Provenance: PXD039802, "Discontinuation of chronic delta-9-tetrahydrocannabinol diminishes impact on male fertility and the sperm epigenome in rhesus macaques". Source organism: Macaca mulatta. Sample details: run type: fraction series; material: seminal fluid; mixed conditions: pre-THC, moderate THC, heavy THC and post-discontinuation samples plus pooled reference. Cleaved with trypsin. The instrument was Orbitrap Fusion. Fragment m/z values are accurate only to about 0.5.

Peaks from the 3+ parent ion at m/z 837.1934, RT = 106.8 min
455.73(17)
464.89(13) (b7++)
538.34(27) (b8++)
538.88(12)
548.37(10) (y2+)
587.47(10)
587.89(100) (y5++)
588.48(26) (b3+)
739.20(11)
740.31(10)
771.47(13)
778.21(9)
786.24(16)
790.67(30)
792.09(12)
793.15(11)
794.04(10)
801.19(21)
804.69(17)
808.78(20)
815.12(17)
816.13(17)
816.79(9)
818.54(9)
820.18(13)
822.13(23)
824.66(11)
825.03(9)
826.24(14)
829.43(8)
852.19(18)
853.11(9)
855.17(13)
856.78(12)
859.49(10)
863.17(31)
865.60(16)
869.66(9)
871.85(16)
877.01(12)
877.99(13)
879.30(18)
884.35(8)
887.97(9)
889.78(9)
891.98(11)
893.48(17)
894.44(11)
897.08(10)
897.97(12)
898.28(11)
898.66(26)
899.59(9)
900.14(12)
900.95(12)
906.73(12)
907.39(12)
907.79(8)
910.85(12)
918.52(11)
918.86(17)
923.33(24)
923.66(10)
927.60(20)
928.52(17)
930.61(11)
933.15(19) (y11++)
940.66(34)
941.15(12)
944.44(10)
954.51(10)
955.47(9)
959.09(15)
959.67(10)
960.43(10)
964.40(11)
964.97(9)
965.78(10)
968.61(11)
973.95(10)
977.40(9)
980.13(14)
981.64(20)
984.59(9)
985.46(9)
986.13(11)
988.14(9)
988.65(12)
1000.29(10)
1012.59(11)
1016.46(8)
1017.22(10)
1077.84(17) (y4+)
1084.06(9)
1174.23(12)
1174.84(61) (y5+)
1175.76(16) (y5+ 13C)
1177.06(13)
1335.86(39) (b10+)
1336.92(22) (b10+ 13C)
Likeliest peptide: (+304.21)-LLGGPSVFLFPPK(+304.21)PK(+304.21)
Confidence in the match: 95%
Modified residues: a TMTpro tag on the N-terminus, a TMTpro tag on K13 and a TMTpro tag on K15
Calculated monoisotopic mass: 2508.5654 Da
Precursor error: -2.8 ppm
Bonds covered: 7 of 14
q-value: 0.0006
Specificity: one end was not made by the enzyme
Residues whose order the peaks leave open: L1-G3, P5-V7, L9-F10, P12-K13, P14-K15